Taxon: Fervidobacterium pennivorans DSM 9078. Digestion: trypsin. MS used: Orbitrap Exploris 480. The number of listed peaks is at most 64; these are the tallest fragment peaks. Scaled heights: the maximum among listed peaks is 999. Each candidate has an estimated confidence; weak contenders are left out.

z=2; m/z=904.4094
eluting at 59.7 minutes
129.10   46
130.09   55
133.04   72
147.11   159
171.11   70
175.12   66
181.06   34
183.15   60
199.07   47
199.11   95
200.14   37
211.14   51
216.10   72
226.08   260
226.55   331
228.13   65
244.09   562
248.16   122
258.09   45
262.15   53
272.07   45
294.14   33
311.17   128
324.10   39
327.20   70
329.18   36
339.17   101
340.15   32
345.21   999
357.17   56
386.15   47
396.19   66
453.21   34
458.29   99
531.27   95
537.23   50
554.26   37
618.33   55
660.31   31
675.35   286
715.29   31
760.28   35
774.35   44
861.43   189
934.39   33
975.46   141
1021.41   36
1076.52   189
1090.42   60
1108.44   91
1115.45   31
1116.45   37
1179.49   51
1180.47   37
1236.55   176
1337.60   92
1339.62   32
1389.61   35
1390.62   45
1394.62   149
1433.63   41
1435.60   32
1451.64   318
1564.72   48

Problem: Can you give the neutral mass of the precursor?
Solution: Neutral mass: 1806.804 Da; formula: (m/z − 1.00728) × 2.

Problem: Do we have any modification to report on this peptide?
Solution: Yes. The peptide carries the following: carbamidomethylation on C7 and carbamidomethylation on C12.

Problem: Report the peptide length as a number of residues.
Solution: It contains 16 residues.

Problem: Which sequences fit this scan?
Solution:
- ENLGGTC[Carbamidomethyl]TNWGC[Carbamidomethyl]IPTK (near certain, 99%)

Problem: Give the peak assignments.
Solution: y3 (345.21), b2 (244.09), y13 (1451.64), y6 (675.35), b2-H2O (226.08), y9 (1076.52), y7 (861.43), y10 (1236.55), y1 (147.11), y12 (1394.62), y8 (975.46), y2 (248.16), b3-H2O (339.17), y4 (458.29), internal PT (199.11), y11 (1337.60), a2 (216.10), C(cam) immonium (133.04), y3-H2O (327.20), internal LG (171.11), b4-H2O (396.19), internal NL (228.13), internal IP-CO (183.15), b3 (357.17), y1-NH3 (130.09), y5 (618.33), internal IP (211.14), y14 (1564.72), y1-H2O (129.10), y14-NH3²⁺ (774.35), y13-H2O (1433.63), b10-H2O isotope (1116.45), b6-H2O (554.26), internal NL-CO (200.14), a3 (329.18), b5-H2O (453.21), b3-NH3 (340.15), b10-H2O (1115.45)

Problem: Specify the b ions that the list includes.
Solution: b2 and b3.

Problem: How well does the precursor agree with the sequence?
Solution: The m/z calculates to 904.4087, so the error is +0.7 ppm.

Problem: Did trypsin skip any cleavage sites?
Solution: No.